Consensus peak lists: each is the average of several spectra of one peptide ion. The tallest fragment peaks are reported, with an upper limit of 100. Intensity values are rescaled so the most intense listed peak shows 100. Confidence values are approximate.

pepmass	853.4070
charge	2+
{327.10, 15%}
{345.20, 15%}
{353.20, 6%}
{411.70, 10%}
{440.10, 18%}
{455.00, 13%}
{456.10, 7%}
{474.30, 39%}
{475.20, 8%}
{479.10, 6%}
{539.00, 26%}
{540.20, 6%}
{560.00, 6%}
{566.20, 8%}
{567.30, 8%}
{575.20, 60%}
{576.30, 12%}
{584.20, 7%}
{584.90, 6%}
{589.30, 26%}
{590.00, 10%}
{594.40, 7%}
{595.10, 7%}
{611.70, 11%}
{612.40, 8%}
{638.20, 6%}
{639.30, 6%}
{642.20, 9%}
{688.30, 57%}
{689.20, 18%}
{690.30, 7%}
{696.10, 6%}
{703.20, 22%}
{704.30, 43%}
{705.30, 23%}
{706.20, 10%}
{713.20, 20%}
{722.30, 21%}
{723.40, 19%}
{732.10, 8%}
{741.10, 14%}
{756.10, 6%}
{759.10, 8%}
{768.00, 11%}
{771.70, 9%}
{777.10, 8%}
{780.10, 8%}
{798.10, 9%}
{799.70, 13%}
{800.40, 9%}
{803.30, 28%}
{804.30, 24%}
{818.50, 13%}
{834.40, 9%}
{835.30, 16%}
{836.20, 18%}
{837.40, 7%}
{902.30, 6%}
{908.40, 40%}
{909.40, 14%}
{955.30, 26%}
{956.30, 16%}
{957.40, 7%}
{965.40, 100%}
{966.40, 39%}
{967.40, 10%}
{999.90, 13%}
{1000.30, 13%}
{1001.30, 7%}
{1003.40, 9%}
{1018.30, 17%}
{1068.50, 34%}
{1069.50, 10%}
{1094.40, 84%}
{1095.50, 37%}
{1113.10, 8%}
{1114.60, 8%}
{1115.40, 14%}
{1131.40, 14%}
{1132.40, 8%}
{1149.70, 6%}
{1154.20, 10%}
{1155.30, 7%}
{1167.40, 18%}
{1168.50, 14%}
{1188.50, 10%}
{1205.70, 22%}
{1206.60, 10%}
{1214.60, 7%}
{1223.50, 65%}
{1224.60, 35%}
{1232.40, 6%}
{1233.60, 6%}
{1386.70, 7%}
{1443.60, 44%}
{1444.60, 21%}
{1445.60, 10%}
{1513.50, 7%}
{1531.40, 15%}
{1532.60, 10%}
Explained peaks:
  345.20 y3 +AVR
  474.30 y4 +E
  575.20 y5 +T
  688.30 y6 +L
  908.40 y8 +GY
  965.40 y9 +G
  1094.40 y10 +E
  1223.50 y11 +E
  612.40 y11++
  1386.70 y12 +Y
  1443.60 y13 +G
  722.30 y13++
  741.10 b6
  798.10 b7 +G
  1018.30 b9 +GY
  1131.40 b10 +L
  1232.40 b11 +T
  327.10 y3-H2O
  834.40 y7-NH3
  780.10 b7-H2O
  1000.30 b9-H2O
  1214.60 b11-H2O
  1513.50 b14-H2O
  584.20 a5
  713.20 a6
  475.20 y4 M+1
  576.30 y5 M+1
  689.20 y6 M+1
  909.40 y8 M+1
  966.40 y9 M+1
  1001.30 b9-H2O M+1
  1095.50 y10 M+1
  1132.40 b10 M+1
  1224.60 y11 M+1
  1233.60 b11 M+1
  1444.60 y13 M+1
Interpretation: YVGYEEGGYLTEAVR 99%
Bond coverage: 10 of 14; Source protein: Chaperone protein ClpB (clpB, P63284); Taxon: Escherichia coli; Residues the ladder does not order: Y1-V2, G8-Y9, A13-R15

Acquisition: The biological material was derived from Escherichia coli. Fragmentation was carried out by CID. Fragment masses are of low resolution, good to about 0.5 m/z.